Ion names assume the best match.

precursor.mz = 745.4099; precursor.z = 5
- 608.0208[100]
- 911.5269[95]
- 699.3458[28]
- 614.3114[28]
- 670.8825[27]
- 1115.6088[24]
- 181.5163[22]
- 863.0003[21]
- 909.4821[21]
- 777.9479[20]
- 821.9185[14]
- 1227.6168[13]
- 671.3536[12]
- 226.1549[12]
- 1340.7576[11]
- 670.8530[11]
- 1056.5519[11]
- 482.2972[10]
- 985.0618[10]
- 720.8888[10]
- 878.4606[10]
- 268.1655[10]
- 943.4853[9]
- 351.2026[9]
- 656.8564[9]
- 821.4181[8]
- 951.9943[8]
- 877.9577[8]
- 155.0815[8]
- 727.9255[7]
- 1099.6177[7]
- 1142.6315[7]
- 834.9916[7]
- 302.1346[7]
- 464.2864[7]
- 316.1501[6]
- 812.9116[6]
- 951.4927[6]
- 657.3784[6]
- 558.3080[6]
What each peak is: int PG at 155.0815 | int PK at 226.1549 | int PGI at 268.1655 | int VSD at 302.1346 | int SDL at 316.1501 | int PGITL at 482.2972 | y11++ at 558.3080 | y18+++ at 608.0208 | b11++ at 614.3114 | b12++ at 670.8530 | y13++ at 670.8825 | a6 at 671.3536 | b6 at 699.3458 | y15++ at 777.9479 | b15-NH3++ at 812.9116 | b15++ at 821.4181 | b15++ M+1 at 821.9185 | y17++ at 863.0003 | b16++ at 877.9577 | b16++ M+1 at 878.4606 | b8 at 909.4821 | y18++ at 911.5269 | b17++ at 951.4927 | b17++ M+1 at 951.9943 | y19++ at 985.0618 | b9 at 1056.5519 | y11 at 1115.6088 | y22++ at 1142.6315 | b11 at 1227.6168 | y13 at 1340.7576
Peptide: FLSHDVPLFNGIVSDLFPGITLPKPDYGPLAAALK
Reliability: fairly confident
Mass error: +0.2 ppm
Cleavages seen: 13 of 34
Source protein: AAA+ ATPase domain-containing protein (CHLRE_02g107350v5, A0A2K3E2Q0)
Protein positions: 2145-2179
Species: Chlamydomonas reinhardtii
Observed mass: 3722.013 Da

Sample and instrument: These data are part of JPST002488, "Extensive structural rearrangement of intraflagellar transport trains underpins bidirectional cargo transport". The sample was prepared from Chlamydomonas reinhardtii. Conditions of this sample: strain: CC-4422 (dhc1b-3, mt+); genotype: dhc1b-3 temperature-sensitive dynein-2 heavy chain mutant; material: cilia; treatment: 34 °C for 10 hours, in situ DSSO cross-linking; medium: Tris-acetate-phosphate (TAP); extract: DSSO cross-linked peptides, size exclusion chromatography fraction; fraction: SEC B2. Enzyme used for proteolysis: trypsin. Data acquired on Orbitrap Eclipse.